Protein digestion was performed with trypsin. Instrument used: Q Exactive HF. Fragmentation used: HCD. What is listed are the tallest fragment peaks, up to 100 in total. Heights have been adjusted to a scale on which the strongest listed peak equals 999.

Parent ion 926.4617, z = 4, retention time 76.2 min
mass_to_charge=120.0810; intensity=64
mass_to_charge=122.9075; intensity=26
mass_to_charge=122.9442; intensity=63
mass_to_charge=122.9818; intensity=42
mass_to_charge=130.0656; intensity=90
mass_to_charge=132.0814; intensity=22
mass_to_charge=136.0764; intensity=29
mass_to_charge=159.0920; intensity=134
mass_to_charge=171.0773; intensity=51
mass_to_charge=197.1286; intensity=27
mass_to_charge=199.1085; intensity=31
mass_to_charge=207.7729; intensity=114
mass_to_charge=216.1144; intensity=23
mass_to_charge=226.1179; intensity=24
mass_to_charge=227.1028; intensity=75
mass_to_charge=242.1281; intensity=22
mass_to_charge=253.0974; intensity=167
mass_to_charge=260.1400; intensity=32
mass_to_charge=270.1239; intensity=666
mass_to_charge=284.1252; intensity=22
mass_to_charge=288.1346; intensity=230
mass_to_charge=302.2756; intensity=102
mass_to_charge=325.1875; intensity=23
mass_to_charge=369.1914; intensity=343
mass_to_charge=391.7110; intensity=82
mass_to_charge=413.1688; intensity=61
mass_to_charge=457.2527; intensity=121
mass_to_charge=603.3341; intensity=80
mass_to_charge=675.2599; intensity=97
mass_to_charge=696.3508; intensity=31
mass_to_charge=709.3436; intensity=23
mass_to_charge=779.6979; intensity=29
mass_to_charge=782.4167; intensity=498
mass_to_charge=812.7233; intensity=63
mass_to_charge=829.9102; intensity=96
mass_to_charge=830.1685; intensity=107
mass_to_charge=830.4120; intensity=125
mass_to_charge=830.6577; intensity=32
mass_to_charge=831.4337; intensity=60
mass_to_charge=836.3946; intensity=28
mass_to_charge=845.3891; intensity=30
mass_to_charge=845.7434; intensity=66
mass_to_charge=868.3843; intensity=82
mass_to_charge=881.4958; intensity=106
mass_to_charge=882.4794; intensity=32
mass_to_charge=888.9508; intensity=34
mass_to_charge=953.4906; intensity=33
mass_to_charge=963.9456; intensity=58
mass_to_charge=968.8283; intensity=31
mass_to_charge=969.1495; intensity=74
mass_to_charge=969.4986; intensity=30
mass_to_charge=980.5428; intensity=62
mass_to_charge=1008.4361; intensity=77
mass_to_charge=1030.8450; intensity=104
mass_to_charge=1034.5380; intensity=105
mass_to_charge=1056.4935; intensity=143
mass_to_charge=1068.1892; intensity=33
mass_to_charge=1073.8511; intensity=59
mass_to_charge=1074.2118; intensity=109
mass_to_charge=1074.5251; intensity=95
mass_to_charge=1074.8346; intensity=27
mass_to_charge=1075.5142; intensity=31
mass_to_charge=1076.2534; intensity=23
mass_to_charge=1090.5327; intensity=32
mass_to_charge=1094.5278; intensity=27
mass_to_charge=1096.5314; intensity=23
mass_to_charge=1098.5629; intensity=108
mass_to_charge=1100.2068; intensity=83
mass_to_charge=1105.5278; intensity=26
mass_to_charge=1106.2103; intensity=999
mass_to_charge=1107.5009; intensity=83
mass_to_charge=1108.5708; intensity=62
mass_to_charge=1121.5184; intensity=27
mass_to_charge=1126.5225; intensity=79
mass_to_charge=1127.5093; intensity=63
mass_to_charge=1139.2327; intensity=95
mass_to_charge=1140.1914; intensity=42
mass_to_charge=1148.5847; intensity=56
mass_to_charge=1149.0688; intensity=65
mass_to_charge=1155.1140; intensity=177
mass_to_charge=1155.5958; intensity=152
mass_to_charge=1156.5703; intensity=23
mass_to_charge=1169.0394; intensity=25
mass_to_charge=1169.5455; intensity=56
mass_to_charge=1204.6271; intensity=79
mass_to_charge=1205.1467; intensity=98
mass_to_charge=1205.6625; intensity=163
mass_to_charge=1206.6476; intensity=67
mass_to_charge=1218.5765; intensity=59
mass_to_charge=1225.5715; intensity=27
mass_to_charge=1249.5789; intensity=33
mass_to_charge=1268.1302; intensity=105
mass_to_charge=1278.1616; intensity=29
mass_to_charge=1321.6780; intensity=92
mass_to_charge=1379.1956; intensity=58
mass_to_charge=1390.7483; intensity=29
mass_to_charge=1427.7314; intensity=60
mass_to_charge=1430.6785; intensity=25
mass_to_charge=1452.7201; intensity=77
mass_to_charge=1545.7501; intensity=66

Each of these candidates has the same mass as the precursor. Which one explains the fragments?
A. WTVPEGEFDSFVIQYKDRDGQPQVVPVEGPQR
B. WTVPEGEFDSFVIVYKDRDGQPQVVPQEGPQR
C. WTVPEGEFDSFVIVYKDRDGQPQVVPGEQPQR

A
Matching the b and y ions to the spectrum gives 26 for A, 15 for B and 14 for C.

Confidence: 99%
Peaks accounted for:
| m/z | ion |
|---|---|
| 120.0810 | F immonium |
| 136.0764 | Y immonium |
| 159.0920 | W immonium |
| 197.1286 | internal VP |
| 199.1085 | internal PE-CO |
| 226.1179 | internal QP |
| 227.1028 | internal PE |
| 260.1400 | a2 |
| 270.1239 | b2-H2O |
| 284.1252 | internal PEG |
| 288.1346 | b2 |
| 325.1875 | internal PQV |
| 369.1914 | b3-H2O |
| 391.7110 | y7++ |
| 413.1688 | internal PEGE |
| 457.2527 | y4 |
| 603.3341 | y11++ |
| 675.2599 | internal PEGEFD |
| 782.4167 | y7 |
| 829.9102 | y29++++ |
| 830.1685 | y29++++ 13C |
| 830.4120 | y29++++ 13C2 |
| 830.6577 | y29++++ 13C3 |
| 831.4337 | y15++ |
| 881.4958 | y8 |
| 888.9508 | y16++ |
| 968.8283 | y25+++ |
| 980.5428 | y9 |
| 1030.8450 | y27+++ |
| 1034.5380 | y18++ |
| 1073.8511 | y28+++ |
| 1090.5327 | b18-H2O++ |
| 1098.5629 | y19++ |
| 1106.2103 | y29+++ |
| 1139.2327 | y30+++ |
| 1155.1140 | y20++ |
| 1204.6271 | y21++ |
| 1205.6625 | y11 |
| 1249.5789 | b21++ |
| 1278.1616 | y22++ |
| 1321.6780 | y23++ |
| 1379.1956 | y24++ |
| 1390.7483 | y13 |
| 1452.7201 | y25++ |
| 1545.7501 | y27++ |